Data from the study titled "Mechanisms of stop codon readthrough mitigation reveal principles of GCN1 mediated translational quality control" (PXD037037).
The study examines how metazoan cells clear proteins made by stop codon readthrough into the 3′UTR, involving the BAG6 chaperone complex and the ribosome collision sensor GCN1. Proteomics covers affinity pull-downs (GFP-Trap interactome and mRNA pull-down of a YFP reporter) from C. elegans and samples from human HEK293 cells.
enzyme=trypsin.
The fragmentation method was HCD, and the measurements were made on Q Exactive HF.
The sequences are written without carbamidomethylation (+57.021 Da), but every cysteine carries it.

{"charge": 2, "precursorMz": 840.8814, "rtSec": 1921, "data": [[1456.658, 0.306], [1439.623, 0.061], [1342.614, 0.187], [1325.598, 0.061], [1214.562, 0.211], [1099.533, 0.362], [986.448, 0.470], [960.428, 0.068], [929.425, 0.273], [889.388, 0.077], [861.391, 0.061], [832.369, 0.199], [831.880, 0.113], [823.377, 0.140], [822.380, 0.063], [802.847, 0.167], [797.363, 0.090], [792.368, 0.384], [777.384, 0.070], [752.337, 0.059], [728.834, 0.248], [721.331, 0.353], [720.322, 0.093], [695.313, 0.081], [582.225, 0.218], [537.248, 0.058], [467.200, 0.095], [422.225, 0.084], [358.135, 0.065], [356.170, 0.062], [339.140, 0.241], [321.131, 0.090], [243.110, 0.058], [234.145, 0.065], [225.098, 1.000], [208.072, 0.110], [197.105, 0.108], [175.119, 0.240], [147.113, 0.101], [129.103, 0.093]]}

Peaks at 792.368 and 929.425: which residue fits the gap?
Here the gap is 137.057, a match for histidine (H) with its residue mass of 137.059.

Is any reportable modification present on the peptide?
Yes. On the peptide: deamidation on Q14.

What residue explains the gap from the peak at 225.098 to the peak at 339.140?
The gap amounts to 114.042; the matching residue is asparagine (N) at residue mass 114.043.

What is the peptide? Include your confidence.
- SHNQDLGHAGSCLQ[Deamidated]R, 95%

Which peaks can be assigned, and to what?
y1 (175.119); a2 (197.105); b2 (225.098); internal NQ (243.110); b3-H2O (321.131); b3 (339.140); internal NQD (358.135); b4 (467.200); b5 (582.225); b6 (695.313); y13-NH3^2 (720.322); y6 (721.331); y13^2 (728.834); b7 (752.337); y7 (792.368); y14^2 (797.363); parent-H2O^2 (831.880); parent-NH3^2 (832.369); a8 (861.391); b8 (889.388); y8 (929.425); b9 (960.428); y9 (986.448); y10 (1099.533); y11 (1214.562); y12-NH3 (1325.598); y12 (1342.614); y13-NH3 (1439.623); y13 (1456.658)